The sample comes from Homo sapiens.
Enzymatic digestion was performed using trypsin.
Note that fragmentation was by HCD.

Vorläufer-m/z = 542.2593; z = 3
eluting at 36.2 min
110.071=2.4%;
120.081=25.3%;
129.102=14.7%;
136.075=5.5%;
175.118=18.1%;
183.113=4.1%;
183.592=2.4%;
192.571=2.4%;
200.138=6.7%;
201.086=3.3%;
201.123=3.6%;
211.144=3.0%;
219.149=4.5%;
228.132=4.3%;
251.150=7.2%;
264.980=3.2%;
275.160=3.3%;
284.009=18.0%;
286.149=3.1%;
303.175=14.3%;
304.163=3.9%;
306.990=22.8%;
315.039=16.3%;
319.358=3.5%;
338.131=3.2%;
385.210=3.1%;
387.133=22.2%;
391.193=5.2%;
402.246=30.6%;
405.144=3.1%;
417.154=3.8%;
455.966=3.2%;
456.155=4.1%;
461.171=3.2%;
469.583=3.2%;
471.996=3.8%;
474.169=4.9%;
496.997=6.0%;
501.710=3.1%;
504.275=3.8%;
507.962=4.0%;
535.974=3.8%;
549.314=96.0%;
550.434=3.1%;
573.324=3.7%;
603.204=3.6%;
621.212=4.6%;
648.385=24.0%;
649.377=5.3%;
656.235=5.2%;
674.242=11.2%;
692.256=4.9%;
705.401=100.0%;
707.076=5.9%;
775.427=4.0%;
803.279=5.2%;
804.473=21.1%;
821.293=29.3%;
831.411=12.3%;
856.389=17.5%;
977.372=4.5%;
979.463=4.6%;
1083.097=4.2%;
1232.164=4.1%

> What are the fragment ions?
y1 +R = 175.118 | y2 +Q = 303.175 | y3 +V = 402.246 | y4 +F = 549.314 | y4^2+ = 275.160 | y5 +V = 648.385 | y6 +G = 705.401 | y7 +V = 804.473 | b3 +EQM(+15.99) = 405.144 | b5 +SE = 621.212 | b6 +A = 692.256 | b7 +E = 821.293 | b9 +VG = 977.372 | y2-NH3 = 286.149 | b3-H2O = 387.133 | b4-H2O = 474.169 | b5-H2O = 603.204 | b6-H2O = 674.242 | b7-H2O = 803.279 | int(VQ-CO) = 200.138 | int(EA) = 201.086 | int(VQ) = 228.132 | int(GVF) = 304.163 | immonium F = 120.081

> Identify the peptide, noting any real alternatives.
EQM(+15.99)SEAEVGVFVQR
Confidence in the match: confident, 99%

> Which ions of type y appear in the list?
y1, y2, y3, y4, y5, y6 and y7.

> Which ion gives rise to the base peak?
Peak m/z 705.401 -> y6: the last 6 residues (GVFVQR), charge 1+.